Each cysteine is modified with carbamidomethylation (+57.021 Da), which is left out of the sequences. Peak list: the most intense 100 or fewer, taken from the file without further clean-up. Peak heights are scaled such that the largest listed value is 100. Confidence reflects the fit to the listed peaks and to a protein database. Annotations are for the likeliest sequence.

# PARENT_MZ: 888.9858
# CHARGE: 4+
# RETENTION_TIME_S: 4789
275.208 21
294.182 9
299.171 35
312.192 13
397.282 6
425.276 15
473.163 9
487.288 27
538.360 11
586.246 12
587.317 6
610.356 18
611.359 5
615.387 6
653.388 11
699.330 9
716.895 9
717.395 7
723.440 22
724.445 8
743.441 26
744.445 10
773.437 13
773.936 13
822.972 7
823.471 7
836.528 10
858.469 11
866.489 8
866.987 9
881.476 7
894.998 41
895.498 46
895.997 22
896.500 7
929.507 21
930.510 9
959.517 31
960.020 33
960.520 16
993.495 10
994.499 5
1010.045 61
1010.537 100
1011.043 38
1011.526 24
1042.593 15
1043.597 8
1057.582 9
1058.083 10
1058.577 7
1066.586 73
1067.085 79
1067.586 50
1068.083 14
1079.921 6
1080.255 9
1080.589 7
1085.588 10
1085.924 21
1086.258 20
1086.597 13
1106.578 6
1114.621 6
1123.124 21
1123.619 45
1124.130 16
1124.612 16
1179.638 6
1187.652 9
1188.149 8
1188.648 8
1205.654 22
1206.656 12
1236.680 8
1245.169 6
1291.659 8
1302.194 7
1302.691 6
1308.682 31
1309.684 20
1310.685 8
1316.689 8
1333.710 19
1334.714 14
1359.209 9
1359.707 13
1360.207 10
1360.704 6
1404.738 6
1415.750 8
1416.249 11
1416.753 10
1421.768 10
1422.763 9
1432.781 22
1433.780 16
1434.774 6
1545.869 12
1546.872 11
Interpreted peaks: 275.21 (y2), 487.29 (y4), 615.39 (y5), 743.44 (y6), 858.47 (y7), 929.51 (y8), 1042.59 (y9), 1205.65 (y10), 1333.71 (y11), 1432.78 (y12), 716.90 (y12²⁺), 1545.87 (y13), 773.44 (y13²⁺), 822.97 (y14²⁺), 866.49 (y15²⁺), 895.00 (y16²⁺), 959.52 (y17²⁺), 1010.05 (y18²⁺), 1066.59 (y19²⁺), 1123.12 (y20²⁺), 1187.65 (y21²⁺), 1359.21 (y24²⁺), 1415.75 (y25²⁺), 1085.59 (y29³⁺), 299.17 (b3), 610.36 (b6), 723.44 (b7), 836.53 (b8), 1179.64 (b11), 1308.68 (b12), 1421.77 (b13), 1316.69 (y11-NH3), 1057.58 (y19-H2O²⁺), 1114.62 (y20-NH3²⁺), 1291.66 (b12-NH3), 1404.74 (b13-NH3), 294.18 (IPT-H2O internal), 312.19 (IPT internal), 425.28 (IPTL internal), 473.16 (DNNE internal), 538.36 (PTLLL internal), 653.39 (PTLLLD internal), 611.36 (b6 isotope), 717.40 (y12²⁺ isotope), 724.45 (b7 isotope), 744.45 (y6 isotope), 773.94 (y13²⁺ isotope), 823.47 (y14²⁺ isotope), 866.99 (y15²⁺ isotope), 895.50 (y16²⁺ isotope), 896.00 (y16²⁺ 2nd isotope), 896.50 (y16²⁺ 3rd isotope), 930.51 (y8 isotope), 960.02 (y17²⁺ isotope), 960.52 (y17²⁺ 2nd isotope), 1010.54 (y18²⁺ isotope), 1011.04 (y18²⁺ 2nd isotope), 1043.60 (y9 isotope), 1058.08 (y19-H2O²⁺ isotope), 1058.58 (y19-H2O²⁺ 2nd isotope), 1067.09 (y19²⁺ isotope), 1067.59 (y19²⁺ 2nd isotope), 1068.08 (y19²⁺ 3rd isotope), 1085.92 (y29³⁺ isotope), 1086.26 (y29³⁺ 2nd isotope), 1086.60 (y29³⁺ 3rd isotope), 1123.62 (y20²⁺ isotope), 1124.13 (y20²⁺ 2nd isotope), 1188.15 (y21²⁺ isotope), 1188.65 (y21²⁺ 2nd isotope), 1206.66 (y10 isotope), 1309.68 (b12 isotope), 1310.69 (b12 2nd isotope), 1334.71 (y11 isotope), 1359.71 (y24²⁺ isotope), 1360.21 (y24²⁺ 2nd isotope), 1360.70 (y24²⁺ 3rd isotope), 1416.25 (y25²⁺ isotope), 1416.75 (y25²⁺ 2nd isotope), 1422.76 (b13 isotope), 1433.78 (y12 isotope), 1434.77 (y12 2nd isotope), 1546.87 (y13 isotope)
Candidate sequences: {"GQIPTLLLDNNEILTEGSVIVQYIADQKPDKK": 0.99}
Elemental formula: C158H262N40O52; Mass error: +1.5 ppm; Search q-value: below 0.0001; From protein: Glutathione transferase GstA (gstA, A0A6L9JLU7); Organism: Photorhabdus laumondii; Measured neutral mass: 3551.914 Da; Order taken from the database: G1-I3, P4-L6, D9-N11, P29-D30

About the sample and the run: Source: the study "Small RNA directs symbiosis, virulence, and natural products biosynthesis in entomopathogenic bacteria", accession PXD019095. The sample derives from Photorhabdus laumondii. Enzyme used for proteolysis: trypsin. The instrument was Q Exactive.